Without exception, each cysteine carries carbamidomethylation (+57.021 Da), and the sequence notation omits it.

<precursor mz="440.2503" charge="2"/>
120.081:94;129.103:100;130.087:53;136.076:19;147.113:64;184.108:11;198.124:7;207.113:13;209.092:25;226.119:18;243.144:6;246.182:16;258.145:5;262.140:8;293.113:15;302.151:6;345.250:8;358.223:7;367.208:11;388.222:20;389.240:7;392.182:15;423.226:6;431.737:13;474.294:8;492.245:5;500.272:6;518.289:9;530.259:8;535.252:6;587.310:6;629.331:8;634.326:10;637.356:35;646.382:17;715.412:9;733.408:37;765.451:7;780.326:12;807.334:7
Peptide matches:
  NKYEVVK (confidence 0.99)
Calculated mass: 878.4862 Da
Precursor error: -0.1 ppm
Intensity explained: 51%
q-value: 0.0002
Protein: D-alanine--D-alanine ligase (ddl, Q18BS9)
Location: 31-37
Organism: Clostridioides difficile
Residues the ladder does not order: none
Fragment ions: 147.113 -> y1 +K; 246.182 -> y2 +V; 345.250 -> y3 +V; 474.294 -> y4 +E; 637.356 -> y5 +Y; 765.451 -> y6 +K; 243.144 -> b2 +NK; 535.252 -> b4 +YE; 634.326 -> b5 +V; 129.103 -> y1-H2O; 130.087 -> y1-NH3; 226.119 -> b2-NH3; 431.737 -> precursor-NH3²⁺; 392.182 -> internal YEV; 136.076 -> imm Y

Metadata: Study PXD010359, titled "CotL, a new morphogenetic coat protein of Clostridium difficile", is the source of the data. Taxonomy: Clostridioides difficile 630. Experimental condition: strain: 630; material: spores; extract: total spore proteins, urea 8 M. The protease here was trypsin. Mass spectrometer Q Exactive HF, fragmentation HCD.